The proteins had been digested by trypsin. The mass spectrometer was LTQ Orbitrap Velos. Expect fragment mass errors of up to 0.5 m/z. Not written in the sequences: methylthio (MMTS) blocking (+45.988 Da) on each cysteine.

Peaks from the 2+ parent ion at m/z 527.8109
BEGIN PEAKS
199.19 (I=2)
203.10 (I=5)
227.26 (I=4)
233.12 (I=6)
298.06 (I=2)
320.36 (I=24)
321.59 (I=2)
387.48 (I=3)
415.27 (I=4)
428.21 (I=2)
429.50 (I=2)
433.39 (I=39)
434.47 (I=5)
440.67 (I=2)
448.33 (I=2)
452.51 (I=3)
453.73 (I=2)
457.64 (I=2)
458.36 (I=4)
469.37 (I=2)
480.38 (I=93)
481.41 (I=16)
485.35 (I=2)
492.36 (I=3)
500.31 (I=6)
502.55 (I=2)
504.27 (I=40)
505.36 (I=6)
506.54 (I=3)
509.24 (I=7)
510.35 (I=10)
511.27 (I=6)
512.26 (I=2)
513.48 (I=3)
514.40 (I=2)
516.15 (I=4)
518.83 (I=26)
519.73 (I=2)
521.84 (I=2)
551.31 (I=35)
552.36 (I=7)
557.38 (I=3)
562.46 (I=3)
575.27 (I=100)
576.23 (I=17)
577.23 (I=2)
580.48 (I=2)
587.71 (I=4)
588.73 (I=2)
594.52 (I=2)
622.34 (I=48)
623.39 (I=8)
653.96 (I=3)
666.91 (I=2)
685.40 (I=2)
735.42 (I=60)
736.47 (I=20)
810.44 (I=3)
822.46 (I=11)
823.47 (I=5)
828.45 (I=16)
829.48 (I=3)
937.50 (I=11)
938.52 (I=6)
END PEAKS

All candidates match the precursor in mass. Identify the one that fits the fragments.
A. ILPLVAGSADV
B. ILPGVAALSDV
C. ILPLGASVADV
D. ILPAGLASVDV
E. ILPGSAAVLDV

B fits best. A count of matched b and y ions gives 7 for A, 13 for B, 5 for C, 6 for D and 7 for E.

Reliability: 0.99
Labelled peaks:
  233.12 y2
  433.39 y4
  504.27 y5
  575.27 y6
  828.45 y9
  227.26 b2
  480.38 b5
  551.31 b6
  622.34 b7
  735.42 b8
  822.46 b9
  937.50 b10
  415.27 y4-H2O
  810.44 y9-H2O
  199.19 a2
  518.83 precursor-H2O++
  434.47 y4 isotope
  481.41 b5 isotope
  505.36 y5 isotope
  552.36 b6 isotope
  576.23 y6 isotope
  623.39 b7 isotope
  736.47 b8 isotope
  823.47 b9 isotope
  829.48 y9 isotope
  938.52 b10 isotope